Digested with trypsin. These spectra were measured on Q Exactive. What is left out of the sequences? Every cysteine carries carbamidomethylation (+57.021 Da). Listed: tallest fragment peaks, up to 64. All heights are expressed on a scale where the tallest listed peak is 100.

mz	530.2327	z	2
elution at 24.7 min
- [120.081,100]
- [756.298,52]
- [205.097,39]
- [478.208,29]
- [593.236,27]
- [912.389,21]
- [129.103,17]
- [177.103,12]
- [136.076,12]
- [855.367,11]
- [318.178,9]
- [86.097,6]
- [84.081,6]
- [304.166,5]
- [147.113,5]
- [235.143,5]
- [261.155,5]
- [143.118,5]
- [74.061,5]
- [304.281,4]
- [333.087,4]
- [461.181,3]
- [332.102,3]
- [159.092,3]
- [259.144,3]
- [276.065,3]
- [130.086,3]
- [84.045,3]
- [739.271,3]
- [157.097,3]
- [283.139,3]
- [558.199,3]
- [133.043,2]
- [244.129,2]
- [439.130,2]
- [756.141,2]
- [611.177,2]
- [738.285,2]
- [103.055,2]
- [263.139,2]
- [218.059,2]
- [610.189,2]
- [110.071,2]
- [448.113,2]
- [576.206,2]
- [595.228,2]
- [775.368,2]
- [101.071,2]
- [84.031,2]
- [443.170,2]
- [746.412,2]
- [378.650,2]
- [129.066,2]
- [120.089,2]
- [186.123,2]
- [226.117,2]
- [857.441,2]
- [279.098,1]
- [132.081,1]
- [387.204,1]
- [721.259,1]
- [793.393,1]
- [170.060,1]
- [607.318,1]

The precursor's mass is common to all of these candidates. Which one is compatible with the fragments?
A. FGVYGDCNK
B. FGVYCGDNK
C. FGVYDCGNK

The answer is C.

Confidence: 99%
Assignments: {"84.081": "immonium K-17", "120.081": "immonium F", "129.103": "y1-18", "130.086": "y1-17", "133.043": "immonium C(cam)", "136.076": "immonium Y", "147.113": "y1", "157.097": "internal GV", "177.103": "a2", "205.097": "b2", "218.059": "internal CG", "235.143": "internal VY-28", "244.129": "y2-17", "261.155": "y2", "263.139": "internal VY", "276.065": "internal DC", "279.098": "internal YD", "304.166": "b3", "318.178": "y3", "332.102": "internal CGN", "333.087": "internal DCG", "378.650": "y6^2+", "439.130": "internal YDC", "461.181": "y4-17", "478.208": "y4", "576.206": "y5-17", "593.236": "y5", "738.285": "y6-18", "739.271": "y6-17", "756.298": "y6", "855.367": "y7", "912.389": "y8"}